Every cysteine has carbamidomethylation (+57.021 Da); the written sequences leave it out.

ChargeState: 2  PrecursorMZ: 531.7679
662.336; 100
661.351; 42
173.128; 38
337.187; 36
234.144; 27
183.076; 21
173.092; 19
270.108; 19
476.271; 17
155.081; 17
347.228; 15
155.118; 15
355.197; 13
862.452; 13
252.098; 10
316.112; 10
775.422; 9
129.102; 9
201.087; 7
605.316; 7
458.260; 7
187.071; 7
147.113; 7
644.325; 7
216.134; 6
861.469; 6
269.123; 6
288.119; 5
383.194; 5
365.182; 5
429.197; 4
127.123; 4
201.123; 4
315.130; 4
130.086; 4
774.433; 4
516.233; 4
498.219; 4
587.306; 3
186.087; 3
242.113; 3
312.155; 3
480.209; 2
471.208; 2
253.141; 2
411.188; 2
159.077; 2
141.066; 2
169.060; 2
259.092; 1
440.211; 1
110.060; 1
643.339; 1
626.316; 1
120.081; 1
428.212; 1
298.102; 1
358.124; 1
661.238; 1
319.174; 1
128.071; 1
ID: EASIGQ[+0.9840]ELSK [secure]
Mods: deamidation on Q6; Formula: C44H75N11O19; Error: -2.7 ppm; Species: Homo sapiens; Measured neutral mass: 1061.521 Da; Order not shown by the fragments: E1-A2
Interpreted peaks:
662.336; 100 [y_6]
661.351; 42 [?]
173.128; 38 [SI-CO internal]
337.187; 36 [?]
234.144; 27 [y_2]
183.076; 21 [b_2-H2O]
173.092; 19 [a_2]
270.108; 19 [b_3-H2O]
476.271; 17 [y_4]
155.081; 17 [?]
347.228; 15 [y_3]
155.118; 15 [?]
355.197; 13 [?]
862.452; 13 [y_8]
252.098; 10 [?]
316.112; 10 [GQ[+0.9840]E internal]
775.422; 9 [y_7]
129.102; 9 [y_1-H2O]
201.087; 7 [b_2]
605.316; 7 [y_5]
458.260; 7 [y_4-H2O]
187.071; 7 [GQ[+0.9840] internal]
147.113; 7 [y_1]
644.325; 7 [y_6-H2O]
216.134; 6 [y_2-H2O]
861.469; 6 [?]
269.123; 6 [?]
288.119; 5 [b_3]
383.194; 5 [b_4-H2O]
365.182; 5 [?]
429.197; 4 [IGQ[+0.9840]E internal]
127.123; 4 [?]
201.123; 4 [SI internal]
315.130; 4 [?]
130.086; 4 [y_1-NH3]
774.433; 4 [?]
516.233; 4 [?]
498.219; 4 [?]
587.306; 3 [y_5-H2O]
186.087; 3 [?]
242.113; 3 [?]
312.155; 3 [?]
480.209; 2 [?]
471.208; 2 [?]
253.141; 2 [?]
411.188; 2 [?]
159.077; 2 [AS internal]
141.066; 2 [AS-H2O internal]
169.060; 2 [?]
259.092; 1 [Q[+0.9840]E internal]
440.211; 1 [b_5-H2O]
110.060; 1 [?]
643.339; 1 [?]
626.316; 1 [?]
120.081; 1 [?]
428.212; 1 [?]
298.102; 1 [GQ[+0.9840]E-H2O internal]
358.124; 1 [?]
661.238; 1 [?]
319.174; 1 [?]
128.071; 1 [?]

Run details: The sample comes from Homo sapiens. The proteins underwent trypsin digestion. The peptide ions were fragmented by HCD.